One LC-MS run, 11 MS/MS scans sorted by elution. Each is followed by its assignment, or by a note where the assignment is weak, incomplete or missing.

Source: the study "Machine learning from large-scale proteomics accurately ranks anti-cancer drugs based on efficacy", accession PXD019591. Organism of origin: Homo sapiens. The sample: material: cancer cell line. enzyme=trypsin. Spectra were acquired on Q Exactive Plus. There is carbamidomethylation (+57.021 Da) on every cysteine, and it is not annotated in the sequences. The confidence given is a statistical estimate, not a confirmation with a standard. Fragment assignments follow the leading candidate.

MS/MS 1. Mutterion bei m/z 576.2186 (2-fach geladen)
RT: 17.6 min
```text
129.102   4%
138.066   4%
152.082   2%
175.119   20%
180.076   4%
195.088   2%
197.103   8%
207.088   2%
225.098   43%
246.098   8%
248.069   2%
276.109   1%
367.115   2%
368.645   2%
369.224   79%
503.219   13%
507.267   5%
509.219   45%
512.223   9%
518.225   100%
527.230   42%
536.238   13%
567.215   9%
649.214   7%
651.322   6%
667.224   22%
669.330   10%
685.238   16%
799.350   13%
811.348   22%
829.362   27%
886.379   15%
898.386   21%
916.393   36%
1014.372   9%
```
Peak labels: {"175.12": "y1 +R", "369.22": "y3 +PP", "1014.37": "y9", "225.10": "b2 +HS", "669.33": "y7-H3PO4", "829.36": "y8-H3PO4", "916.39": "y9-H3PO4", "207.09": "b2-H2O", "367.12": "b3-H2O", "685.24": "b7-H3PO4", "197.10": "a2", "527.23": "precursor-H3PO4^2+", "567.22": "precursor-H2O^2+", "248.07": "int(SC)"}
Possible peptides:
1. HSCSGSS(ph)PPR: 75%
2. HSCS(ph)GSSPPR: 15%
3. HSCSGS(ph)SPPR: 10%

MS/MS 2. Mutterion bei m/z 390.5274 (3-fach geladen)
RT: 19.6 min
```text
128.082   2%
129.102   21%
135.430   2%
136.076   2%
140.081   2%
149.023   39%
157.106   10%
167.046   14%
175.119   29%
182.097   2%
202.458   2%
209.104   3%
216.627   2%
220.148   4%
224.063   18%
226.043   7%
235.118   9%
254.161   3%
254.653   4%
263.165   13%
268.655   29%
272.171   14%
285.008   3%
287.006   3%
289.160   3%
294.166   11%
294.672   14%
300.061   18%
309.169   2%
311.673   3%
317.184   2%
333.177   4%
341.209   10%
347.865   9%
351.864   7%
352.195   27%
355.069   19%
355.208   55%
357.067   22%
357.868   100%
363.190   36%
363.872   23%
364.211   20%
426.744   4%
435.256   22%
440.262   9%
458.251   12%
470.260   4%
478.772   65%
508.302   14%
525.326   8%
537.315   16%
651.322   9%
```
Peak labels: {"175.12": "y1 +R", "272.17": "y2 +P", "525.33": "y4 +PR", "263.17": "y4^2+", "355.21": "y6^2+ +PS", "294.17": "b2 +RH", "254.16": "y2-H2O", "508.30": "y4-NH3", "254.65": "y4-NH3^2+", "458.25": "y8-H3PO4^2+", "363.19": "b3-H3PO4", "182.10": "b3-H3PO4^2+", "357.87": "precursor-H3PO4^3+"}
Possible peptides:
1. RHS(ph)PSPRPR: 99%
Modifications: phosphorylation on S3 | Calculated mass: 1168.5615 Da | Explained intensity: 38%

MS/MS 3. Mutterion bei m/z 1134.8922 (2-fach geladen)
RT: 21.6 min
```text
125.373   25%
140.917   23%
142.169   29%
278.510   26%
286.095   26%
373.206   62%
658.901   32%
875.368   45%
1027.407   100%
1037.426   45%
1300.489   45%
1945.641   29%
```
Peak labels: {"373.21": "y3 +PEK", "875.37": "y8"}
Possible peptides:
1. ENQS(ph)EGKGS(ph)DSDSEGDNPEK: 25%
2. ENQSEGKGS(ph)DS(ph)DSEGDNPEK: 15%
3. ENQS(ph)EGKGSDS(ph)DSEGDNPEK: 15%
4. anything else: 45%

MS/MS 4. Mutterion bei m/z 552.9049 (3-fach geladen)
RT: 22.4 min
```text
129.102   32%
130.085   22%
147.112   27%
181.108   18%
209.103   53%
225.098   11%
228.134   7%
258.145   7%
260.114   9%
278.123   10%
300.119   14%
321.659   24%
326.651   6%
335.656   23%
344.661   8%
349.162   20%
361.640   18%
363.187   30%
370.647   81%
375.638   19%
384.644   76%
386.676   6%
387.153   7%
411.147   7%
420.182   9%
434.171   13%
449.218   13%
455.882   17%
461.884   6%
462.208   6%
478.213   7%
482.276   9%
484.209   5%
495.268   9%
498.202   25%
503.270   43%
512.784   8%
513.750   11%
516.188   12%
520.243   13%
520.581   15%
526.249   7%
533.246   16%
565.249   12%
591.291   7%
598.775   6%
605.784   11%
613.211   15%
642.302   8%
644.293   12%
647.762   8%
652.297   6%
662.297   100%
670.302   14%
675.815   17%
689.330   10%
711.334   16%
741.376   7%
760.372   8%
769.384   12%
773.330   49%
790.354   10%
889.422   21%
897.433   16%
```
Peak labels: {"147.11": "y1 +K", "363.19": "y3 +SE", "478.21": "y4 +D", "565.25": "y5 +S", "662.30": "y6 +P", "790.35": "y7 +Q", "889.42": "y8 +V", "513.75": "y9^2+ +H", "605.78": "y11^2+ +PS", "209.10": "b2 +HA", "384.64": "b7^2+", "498.20": "b9^2+ +VQ", "647.76": "b12^2+ +PSD", "129.10": "y1-H2O", "130.09": "y1-NH3", "258.15": "y2-H2O", "644.29": "y6-H2O", "773.33": "y7-NH3", "386.68": "y7-H2O^2+", "675.82": "y13-H3PO4^2+", "711.33": "y14-H3PO4^2+", "278.12": "b3-H3PO4", "349.16": "b4-H3PO4", "533.25": "b6-H3PO4", "613.21": "b6-H2O", "670.30": "b7-H3PO4", "335.66": "b7-H3PO4^2+", "375.64": "b7-H2O^2+", "897.43": "b9-H3PO4", "449.22": "b9-H3PO4^2+", "598.78": "b12-H3PO4^2+", "181.11": "a2", "520.24": "precursor-H3PO4^3+", "225.10": "int(SH)", "228.13": "int(VQ)", "300.12": "int(PSD)", "387.15": "int(PSDS)", "520.58": "precursor-H3PO4^3+ iso1"}
Possible peptides:
1. HAS(ph)APSHVQPSDSEK: 98%
Modifications: phosphorylation on S3 | Calculated mass: 1655.6941 Da | Explained intensity: 69%

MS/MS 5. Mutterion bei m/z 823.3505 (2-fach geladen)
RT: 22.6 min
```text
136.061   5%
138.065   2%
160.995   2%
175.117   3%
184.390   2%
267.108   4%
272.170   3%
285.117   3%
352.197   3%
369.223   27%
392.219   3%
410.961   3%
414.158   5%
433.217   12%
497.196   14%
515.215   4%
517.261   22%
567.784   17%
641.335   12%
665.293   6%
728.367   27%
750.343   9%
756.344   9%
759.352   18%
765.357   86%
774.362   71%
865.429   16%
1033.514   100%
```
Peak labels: {"175.12": "y1 +R", "272.17": "y2 +P", "369.22": "y3 +P", "641.34": "y6 +SGQ", "728.37": "y7 +S", "865.43": "y8 +H", "433.22": "y8^2+", "1033.51": "y10 +PA", "517.26": "y10^2+", "567.78": "y11^2+ +T", "352.20": "y3-NH3", "285.12": "b3-H3PO4", "414.16": "b4-H3PO4", "774.36": "precursor-H3PO4^2+"}
Possible peptides:
1. S(ph)SQETPAHSSGQPPR: 55%
2. SS(ph)QETPAHSSGQPPR: 40%

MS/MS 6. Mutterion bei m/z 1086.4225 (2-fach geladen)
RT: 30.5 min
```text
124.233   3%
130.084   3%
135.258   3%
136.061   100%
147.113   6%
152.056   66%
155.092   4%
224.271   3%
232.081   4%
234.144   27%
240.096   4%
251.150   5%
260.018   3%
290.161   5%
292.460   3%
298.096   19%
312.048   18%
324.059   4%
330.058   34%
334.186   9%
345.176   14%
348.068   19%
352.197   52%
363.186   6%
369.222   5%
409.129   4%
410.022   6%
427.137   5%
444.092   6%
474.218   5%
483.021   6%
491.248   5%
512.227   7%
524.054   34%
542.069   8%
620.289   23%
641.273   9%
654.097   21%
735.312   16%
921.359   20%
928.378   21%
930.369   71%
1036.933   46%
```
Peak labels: {"147.11": "y1 +K", "234.14": "y2 +S", "363.19": "y3 +E", "491.25": "y4 +Q", "620.29": "y5 +E", "735.31": "y6 +D", "352.20": "b3 +TLH", "512.23": "b4 +C", "641.27": "b5 +E", "928.38": "b8 +GTE", "130.08": "y1-NH3", "345.18": "y3-H2O", "474.22": "y4-NH3", "930.37": "y16-H3PO4^2+", "334.19": "b3-H2O", "409.13": "int(HCE-H2O)", "427.14": "int(HCE)"}
Possible peptides:
1. TLHCEGTEINS(ph)DDEQESK: 95%
Modifications: phosphorylation on S11 | Calculated mass: 2170.8362 Da | Explained intensity: 39%

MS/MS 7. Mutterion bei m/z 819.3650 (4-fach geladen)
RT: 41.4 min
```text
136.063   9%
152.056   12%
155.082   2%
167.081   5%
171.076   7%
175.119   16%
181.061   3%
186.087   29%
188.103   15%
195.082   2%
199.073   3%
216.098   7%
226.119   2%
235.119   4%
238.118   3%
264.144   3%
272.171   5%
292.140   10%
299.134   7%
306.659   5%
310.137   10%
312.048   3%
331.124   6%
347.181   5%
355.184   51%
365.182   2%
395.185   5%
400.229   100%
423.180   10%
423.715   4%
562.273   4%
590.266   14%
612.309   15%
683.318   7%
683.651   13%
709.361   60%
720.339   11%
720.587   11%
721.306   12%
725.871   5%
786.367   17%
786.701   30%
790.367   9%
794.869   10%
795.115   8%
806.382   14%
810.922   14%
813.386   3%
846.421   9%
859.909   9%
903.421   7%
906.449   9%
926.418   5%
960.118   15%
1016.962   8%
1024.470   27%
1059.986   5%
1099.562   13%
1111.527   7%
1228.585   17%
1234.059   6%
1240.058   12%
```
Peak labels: {"175.12": "y1 +R", "400.23": "y3 +PQ", "612.31": "y5 +PD", "306.66": "y5^2+", "709.36": "y6 +P", "355.18": "y6^2+", "846.42": "y7 +H", "423.72": "y7^2+", "1099.56": "y10 +GPV", "1059.99": "y18^2+", "171.08": "b2 +(ac)-AG", "299.13": "b3 +Q", "590.27": "b6 +PGH", "721.31": "b7 +M", "1111.53": "y21-H3PO4^2+", "1228.59": "y23-H3PO4^2+", "562.27": "a6", "794.87": "precursor-H3PO4^4+", "155.08": "int(PG)", "186.09": "int(GQ)", "226.12": "int(QP)", "235.12": "int(PH)", "292.14": "int(PGH)", "310.14": "int(PPD)", "423.18": "int(PGHM)", "795.12": "precursor-H3PO4^4+ iso1"}
Possible peptides:
1. (ac)-AGQPGHMPHGGSS(ph)NNLCHTLGPVHPPDPQR: 45%
2. (ac)-AGQPGHMPHGGS(ph)SNNLCHTLGPVHPPDPQR: 30%
3. (ac)-AGQPGHMPHGGSSNNLCHT(ph)LGPVHPPDPQR: 15%

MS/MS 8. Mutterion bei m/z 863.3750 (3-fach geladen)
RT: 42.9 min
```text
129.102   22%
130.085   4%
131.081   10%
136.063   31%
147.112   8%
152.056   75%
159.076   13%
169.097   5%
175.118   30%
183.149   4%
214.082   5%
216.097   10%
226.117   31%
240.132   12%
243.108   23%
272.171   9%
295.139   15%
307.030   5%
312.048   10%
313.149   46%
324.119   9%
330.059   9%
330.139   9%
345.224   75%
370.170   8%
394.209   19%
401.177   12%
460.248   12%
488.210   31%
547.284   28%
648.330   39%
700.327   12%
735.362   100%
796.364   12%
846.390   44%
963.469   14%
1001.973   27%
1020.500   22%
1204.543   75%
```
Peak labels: {"175.12": "y1 +R", "345.22": "y3 +GL", "460.25": "y4 +D", "547.28": "y5 +S", "648.33": "y6 +T", "735.36": "y7 +S", "963.47": "y9 +VE", "1020.50": "y10 +G", "159.08": "b2 +SA", "401.18": "b4 +NQ", "488.21": "b5 +S", "846.39": "y8-H2O", "1204.54": "y12-H3PO4", "796.36": "y17-H3PO4^2+", "1001.97": "y21-H3PO4^2+", "131.08": "a2", "216.10": "int(QS)", "226.12": "int(PQ)", "243.11": "int(NQ)", "295.14": "int(QSP-H2O)", "313.15": "int(QSP)", "330.14": "int(NQS)"}
Possible peptides:
1. SANQSPQSVGSSGVDS(ph)GVESTSDGLR: 95%
Modifications: phosphorylation on S16 | Calculated mass: 2587.1035 Da | Explained intensity: 73%

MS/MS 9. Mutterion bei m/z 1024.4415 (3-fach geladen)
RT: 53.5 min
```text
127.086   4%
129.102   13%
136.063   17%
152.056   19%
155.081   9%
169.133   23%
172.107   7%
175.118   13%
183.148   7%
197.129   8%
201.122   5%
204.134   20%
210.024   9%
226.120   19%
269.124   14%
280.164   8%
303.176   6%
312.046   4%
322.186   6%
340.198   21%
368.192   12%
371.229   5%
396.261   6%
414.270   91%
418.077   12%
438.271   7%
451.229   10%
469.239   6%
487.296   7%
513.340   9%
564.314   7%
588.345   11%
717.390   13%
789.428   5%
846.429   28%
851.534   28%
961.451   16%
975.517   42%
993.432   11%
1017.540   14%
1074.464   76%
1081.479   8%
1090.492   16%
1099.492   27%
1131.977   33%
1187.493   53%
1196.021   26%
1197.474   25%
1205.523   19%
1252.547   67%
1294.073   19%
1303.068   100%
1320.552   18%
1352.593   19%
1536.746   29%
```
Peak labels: {"175.12": "y1 +R", "303.18": "y2 +Q", "487.30": "y4 +AI", "588.35": "y5 +T", "717.39": "y6 +E", "846.43": "y7 +E", "961.45": "y8 +D", "1090.49": "y9 +E", "1205.52": "y10 +D", "1320.55": "y11 +D", "269.12": "b4", "368.19": "b5 +V", "469.24": "b6 +T", "993.43": "y17-H3PO4^2+", "451.23": "b6-H2O", "564.31": "b7-H2O", "340.20": "a5"}
Possible peptides:
1. GGGPVTLQDYRLPDS(ph)DDDEDEETAIQR: 85%
2. GGGPVTLQDY(ph)RLPDSDDDEDEETAIQR: 10%
Modifications: phosphorylation on S15 | Calculated mass: 3070.3041 Da | Explained intensity: 21%

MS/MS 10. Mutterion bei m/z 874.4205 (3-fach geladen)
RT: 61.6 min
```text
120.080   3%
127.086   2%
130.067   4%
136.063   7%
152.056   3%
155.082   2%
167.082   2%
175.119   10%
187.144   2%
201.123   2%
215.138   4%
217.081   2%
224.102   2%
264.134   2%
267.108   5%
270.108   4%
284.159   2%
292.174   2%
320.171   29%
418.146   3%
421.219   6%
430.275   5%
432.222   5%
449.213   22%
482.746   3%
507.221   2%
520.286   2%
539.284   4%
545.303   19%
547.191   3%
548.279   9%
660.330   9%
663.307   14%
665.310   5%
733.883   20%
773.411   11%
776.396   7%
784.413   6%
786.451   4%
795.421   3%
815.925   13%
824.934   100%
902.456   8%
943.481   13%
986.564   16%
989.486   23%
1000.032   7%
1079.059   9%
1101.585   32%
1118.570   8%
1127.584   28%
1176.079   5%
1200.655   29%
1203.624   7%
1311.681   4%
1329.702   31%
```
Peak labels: {"175.12": "y1 +R", "432.22": "y4 +GAE", "545.30": "y5 +L", "660.33": "y6 +D", "773.41": "y7 +L", "902.46": "y8 +E", "989.49": "y9 +S", "1203.62": "y11 +TL", "270.11": "b3 +DGP", "943.48": "y18-H3PO4^2+", "1000.03": "y19-H3PO4^2+", "1079.06": "y21-H3PO4^2+", "1127.58": "y22-H3PO4^2+", "507.22": "b6-H2O"}
Possible peptides:
1. DGPPSALGSRES(ph)LATLSELDLGAER: 60%
2. DGPPSALGS(ph)RESLATLSELDLGAER: 35%

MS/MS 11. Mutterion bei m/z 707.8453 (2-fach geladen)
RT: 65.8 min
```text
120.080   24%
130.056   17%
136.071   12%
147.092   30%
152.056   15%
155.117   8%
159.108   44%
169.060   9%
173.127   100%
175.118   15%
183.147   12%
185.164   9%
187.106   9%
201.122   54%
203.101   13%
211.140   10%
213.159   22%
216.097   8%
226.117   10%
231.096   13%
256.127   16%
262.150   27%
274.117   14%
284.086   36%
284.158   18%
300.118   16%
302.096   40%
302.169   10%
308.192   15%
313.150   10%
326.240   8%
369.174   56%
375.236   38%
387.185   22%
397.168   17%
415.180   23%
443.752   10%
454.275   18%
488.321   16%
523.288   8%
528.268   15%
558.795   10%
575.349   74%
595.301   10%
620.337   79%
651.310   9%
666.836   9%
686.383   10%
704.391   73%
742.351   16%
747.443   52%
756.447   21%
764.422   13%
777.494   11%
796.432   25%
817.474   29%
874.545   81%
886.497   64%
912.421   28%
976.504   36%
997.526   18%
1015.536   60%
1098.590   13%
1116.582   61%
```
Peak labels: {"175.12": "y1 +R", "262.15": "y2 +S", "375.24": "y3 +L", "488.32": "y4 +I", "575.35": "y5 +S", "704.39": "y6 +E", "817.47": "y7 +L", "201.12": "b2 +SL", "302.17": "b3 +T", "686.38": "y6-H2O", "886.50": "y8-H3PO4", "443.75": "y8-H3PO4^2+", "1015.54": "y9-H3PO4", "1116.58": "y10-H3PO4", "558.80": "y10-H3PO4^2+", "284.16": "b3-H2O", "173.13": "a2", "203.10": "int(TE-CO)", "231.10": "int(TE)"}
Possible peptides:
1. SLTES(ph)LESILSR: 99%
Modifications: phosphorylation on S5 | Calculated mass: 1413.6752 Da | Explained intensity: 42%